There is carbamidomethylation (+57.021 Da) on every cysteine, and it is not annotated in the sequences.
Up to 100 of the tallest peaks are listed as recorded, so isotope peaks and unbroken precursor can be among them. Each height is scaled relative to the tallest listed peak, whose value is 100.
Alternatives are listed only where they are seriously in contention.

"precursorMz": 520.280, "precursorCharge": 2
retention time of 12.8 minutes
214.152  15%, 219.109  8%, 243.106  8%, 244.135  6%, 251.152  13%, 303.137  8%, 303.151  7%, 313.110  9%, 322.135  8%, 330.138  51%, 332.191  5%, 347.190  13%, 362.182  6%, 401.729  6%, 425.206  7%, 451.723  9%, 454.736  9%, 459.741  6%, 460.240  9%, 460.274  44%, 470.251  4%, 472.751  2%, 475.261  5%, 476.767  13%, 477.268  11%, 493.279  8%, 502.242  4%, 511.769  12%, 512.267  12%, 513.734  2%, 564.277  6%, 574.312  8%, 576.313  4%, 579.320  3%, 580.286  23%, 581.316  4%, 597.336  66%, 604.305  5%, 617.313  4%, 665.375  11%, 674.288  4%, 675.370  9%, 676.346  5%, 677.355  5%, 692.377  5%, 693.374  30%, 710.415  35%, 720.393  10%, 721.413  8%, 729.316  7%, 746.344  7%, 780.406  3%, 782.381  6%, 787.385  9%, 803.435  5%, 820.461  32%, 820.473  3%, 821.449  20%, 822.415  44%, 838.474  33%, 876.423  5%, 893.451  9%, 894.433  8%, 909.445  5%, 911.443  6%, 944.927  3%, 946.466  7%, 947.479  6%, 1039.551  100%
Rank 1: SNQIHIEAK (99%)
Molecular formula: C44H74N14O15
Calculated monoisotopic mass: 1038.5458 Da
Matched intensity: 67%
Bond coverage: 8 of 8
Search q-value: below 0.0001
Measured neutral mass: 1038.545 Da
Residues whose order the peaks leave open: none
Fragment annotation: 347.190 y3, 460.274 y4, 597.336 y5, 710.415 y6, 838.474 y7, 476.767 y8++, 330.138 b3, 580.286 b5, 693.374 b6, 822.415 b7, 893.451 b8, 579.320 y5-H2O, 820.473 y7-H2O, 821.449 y7-NH3, 313.110 b3-NH3, 425.206 b4-H2O, 675.370 b6-H2O, 676.346 b6-NH3, 876.423 b8-NH3, 665.375 a6, 511.769 prec-NH3++, 1039.551 prec, 251.152 int IH, 493.279 int IHIE, 477.268 y8++ isotope, 512.267 prec-NH3++ isotope

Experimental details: The sample under study is from Flavobacterium johnsoniae. Sample conditions: medium: CYE medium. Enzyme: trypsin. For these measurements the instrument was timsTOF Pro.